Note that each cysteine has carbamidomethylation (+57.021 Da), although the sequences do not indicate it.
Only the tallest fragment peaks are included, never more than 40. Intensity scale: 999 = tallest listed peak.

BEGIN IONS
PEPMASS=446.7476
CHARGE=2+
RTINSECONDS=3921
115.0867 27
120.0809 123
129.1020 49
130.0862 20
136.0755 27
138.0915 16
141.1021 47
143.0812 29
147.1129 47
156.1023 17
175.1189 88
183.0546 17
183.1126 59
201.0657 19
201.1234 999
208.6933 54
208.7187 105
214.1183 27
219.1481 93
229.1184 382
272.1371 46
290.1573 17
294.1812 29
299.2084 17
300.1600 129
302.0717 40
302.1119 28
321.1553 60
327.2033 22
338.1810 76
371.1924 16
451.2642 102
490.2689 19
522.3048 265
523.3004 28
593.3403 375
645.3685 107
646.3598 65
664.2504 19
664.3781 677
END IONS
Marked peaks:
m/z 115.0867: int AA-CO
m/z 136.0755: immonium Y
m/z 143.0812: int AA
m/z 175.1189: y1
m/z 201.1234: a2
m/z 214.1183: int AAA
m/z 229.1184: b2
m/z 321.1553: y2-NH3
m/z 327.2033: int LAAA
m/z 338.1810: y2
m/z 371.1924: b4
m/z 451.2642: y3
m/z 522.3048: y4
m/z 593.3403: y5
m/z 664.3781: y6
Likeliest peptide: DLAAAIYR
Conf.: likely, 65%
Could also be: DLAAALYR, unlikely, 35%
Leucine and isoleucine cannot be told apart here.
Observed mass: 891.481 Da

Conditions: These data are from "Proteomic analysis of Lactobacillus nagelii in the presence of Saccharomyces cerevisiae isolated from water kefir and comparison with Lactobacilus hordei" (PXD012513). Recorded for this sample: organism: Liquorilactobacillus hordei; strain: TMW 1.1822; material: whole culture cells; treatment: none (single culture); time: 10 hour; medium: water kefir medium. Proteolysis: trypsin. Mass spectrometer Q Exactive HF, fragmentation HCD.